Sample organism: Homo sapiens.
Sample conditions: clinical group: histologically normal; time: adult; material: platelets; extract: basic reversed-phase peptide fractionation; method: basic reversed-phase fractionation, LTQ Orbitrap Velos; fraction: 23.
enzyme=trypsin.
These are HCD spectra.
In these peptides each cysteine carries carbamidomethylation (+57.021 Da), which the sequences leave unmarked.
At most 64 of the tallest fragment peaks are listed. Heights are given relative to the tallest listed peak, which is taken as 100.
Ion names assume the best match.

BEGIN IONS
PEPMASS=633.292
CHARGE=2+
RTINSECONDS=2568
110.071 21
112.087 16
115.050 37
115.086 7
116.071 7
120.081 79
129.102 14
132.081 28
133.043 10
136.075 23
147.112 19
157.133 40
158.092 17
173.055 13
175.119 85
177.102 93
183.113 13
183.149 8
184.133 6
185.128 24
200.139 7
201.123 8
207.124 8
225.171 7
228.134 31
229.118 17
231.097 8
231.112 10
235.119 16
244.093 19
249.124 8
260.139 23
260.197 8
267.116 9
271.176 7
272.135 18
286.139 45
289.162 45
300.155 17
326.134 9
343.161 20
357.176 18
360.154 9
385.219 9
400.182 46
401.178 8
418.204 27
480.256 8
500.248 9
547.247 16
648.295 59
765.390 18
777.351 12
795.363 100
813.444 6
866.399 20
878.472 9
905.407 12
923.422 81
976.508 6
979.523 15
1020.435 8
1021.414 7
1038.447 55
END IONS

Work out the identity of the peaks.
y1	175.12
y2	289.16
y3	418.20
y4	547.25
y5	648.30
y6	795.36
y7	866.40
y8	923.42
y9	1038.45
b1	115.05
b2	228.13
b3	343.16
b4	400.18
y1-NH3	158.09
y2-NH3	272.14
y3-NH3	401.18
y6-H2O	777.35
y8-H2O	905.41
y9-H2O	1020.44
y9-NH3	1021.41
a2	200.14
DG internal	173.06
LD-CO internal	201.12
LD internal	229.12
TE internal	231.10
FT-H2O internal	231.11
EN internal	244.09
FT internal	249.12
LDG internal	286.14
LDGA internal	357.18
imm. R-NH3	112.09
imm. F	120.08

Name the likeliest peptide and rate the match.
[Carbamyl]-ALDGAFTEENR (very high)

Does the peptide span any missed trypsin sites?
None present.

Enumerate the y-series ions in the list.
y1, y2, y3, y4, y5, y6, y7, y8 and y9.

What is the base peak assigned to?
The m/z 795.363 peak is y6, meaning the last 6 residues (FTEENR), charge 1+.